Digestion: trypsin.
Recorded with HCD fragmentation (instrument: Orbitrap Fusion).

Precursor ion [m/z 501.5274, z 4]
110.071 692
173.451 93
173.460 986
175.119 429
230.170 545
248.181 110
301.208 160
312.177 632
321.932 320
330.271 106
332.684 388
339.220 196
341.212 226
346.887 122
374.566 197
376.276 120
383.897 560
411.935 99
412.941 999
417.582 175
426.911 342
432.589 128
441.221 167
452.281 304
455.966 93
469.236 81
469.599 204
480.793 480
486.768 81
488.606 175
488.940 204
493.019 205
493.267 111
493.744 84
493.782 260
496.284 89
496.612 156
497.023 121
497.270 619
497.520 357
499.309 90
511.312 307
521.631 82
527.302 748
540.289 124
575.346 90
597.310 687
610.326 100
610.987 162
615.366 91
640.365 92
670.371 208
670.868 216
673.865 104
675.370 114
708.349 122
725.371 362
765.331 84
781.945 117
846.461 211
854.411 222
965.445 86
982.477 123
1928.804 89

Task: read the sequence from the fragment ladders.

Precursor (4+) at m/z 501.5274: neutral mass 2002.080 Da.

y series, read from the C-terminus, beginning at water plus a proton (19.018):
y1 175.119: +156.101 = R
y2 312.177: +137.058 = H
y3 441.221: +129.044 = E
y4 540.289: +99.068 = V
y5 597.310: +57.021 = G
y6 725.371: +128.061 = Q
y7 854.411: +129.040 = E
y8 982.477: +128.066 = Q
The whole peptide (MH+) lies 1020.61 above the last y ion, matching a stretch that the mass alone does not identify

b series, reading in from the N-terminus, initial value a proton (1.007):
b1 301.208: +300.201 = A with the terminal +229.16
b3 527.302: +226.094 = maybe E + P; order not shown

From b 527.302, y 982.477 and the neutral mass: 494.32 = maybe H + K(+229.16); order not shown

From these steps alone: (tmt)-A[226.094][494.32]QEQGVEHR.

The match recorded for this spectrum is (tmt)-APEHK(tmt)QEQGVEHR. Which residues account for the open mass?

PE accounts for the 226.094 gap (calc. 226.095).
HK(tmt) accounts for the 494.32 gap (calc. 494.317).
Its calculated mass is 2002.075 Da, and the precursor gives 2002.080.

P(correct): 99%
Assignments:
110.071 → immonium H
175.119 → y1
230.170 → whole tag
301.208 → b1
312.177 → y2
332.684 → b4²⁺
341.212 → b5³⁺
383.897 → b6³⁺
426.911 → b7³⁺
441.221 → y3
469.599 → b8³⁺
488.606 → b9³⁺
488.940 → b9³⁺ 13C
497.023 → precursor-H2O⁴⁺
497.270 → precursor-NH3⁴⁺
497.520 → precursor-NH3⁴⁺ 13C
499.309 → a3
511.312 → b5²⁺
521.631 → b10³⁺
527.302 → b3
540.289 → y4
575.346 → b6²⁺
597.310 → y5
610.326 → b12³⁺
615.366 → K(tmt)QE internal
670.371 → y9²⁺
670.868 → y9²⁺ 13C
708.349 → y6-NH3
725.371 → y6
781.945 → b10²⁺
846.461 → b11²⁺
854.411 → y7
965.445 → y8-NH3
982.477 → y8